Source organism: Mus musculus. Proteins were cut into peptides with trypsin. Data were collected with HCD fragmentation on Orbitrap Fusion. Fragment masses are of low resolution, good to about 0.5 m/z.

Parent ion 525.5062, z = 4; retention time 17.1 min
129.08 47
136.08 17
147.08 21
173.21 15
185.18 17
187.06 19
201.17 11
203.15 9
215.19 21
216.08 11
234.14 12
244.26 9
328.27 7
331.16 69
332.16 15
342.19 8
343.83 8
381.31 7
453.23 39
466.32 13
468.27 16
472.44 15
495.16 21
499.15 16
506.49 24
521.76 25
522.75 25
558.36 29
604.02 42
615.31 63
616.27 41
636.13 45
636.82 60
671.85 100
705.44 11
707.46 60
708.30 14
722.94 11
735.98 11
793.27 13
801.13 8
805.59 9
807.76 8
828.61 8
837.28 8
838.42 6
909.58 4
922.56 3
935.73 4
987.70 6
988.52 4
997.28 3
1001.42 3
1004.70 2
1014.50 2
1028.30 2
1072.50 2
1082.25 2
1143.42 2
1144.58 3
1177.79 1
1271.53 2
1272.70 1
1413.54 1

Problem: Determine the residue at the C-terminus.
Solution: It is lysine (K).

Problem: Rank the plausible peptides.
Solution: FGHEGRTWGDAGAAAGGGIPSK
Confidence: confident, 99%

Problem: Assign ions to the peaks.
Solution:
ion	m/z
b(13)(2+)	671.85
y(3)	331.16
y(7)	615.31
b(14)(2+)	707.46
y(1)-H2O	129.08
b(12)(2+)	636.13
b(4)-H2O	453.23
y(6)	558.36
y(1)	147.08
b(2)-H2O	187.06
y(2)	234.14
y(8)(2+)	343.83
b(3)	342.19
b(12)	1271.53
b(9)	1028.30
b(10)	1143.42
b(12) iso1	1272.70
b(14)	1413.54

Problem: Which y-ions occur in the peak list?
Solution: y1, y2, y3, y6, y7 and y8.

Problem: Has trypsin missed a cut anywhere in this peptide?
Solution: The chain stayed uncut after R6, which makes 1.

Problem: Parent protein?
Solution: cAMP-dependent protein kinase type II-beta regulatory subunit (Prkar2b, P31324), residues 51 to 72.

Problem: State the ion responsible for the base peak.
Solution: The ion observed at m/z 671.85 is b(13)(2+). It represents the first 13 residues (FGHEGRTWGDAGA), charge 2+.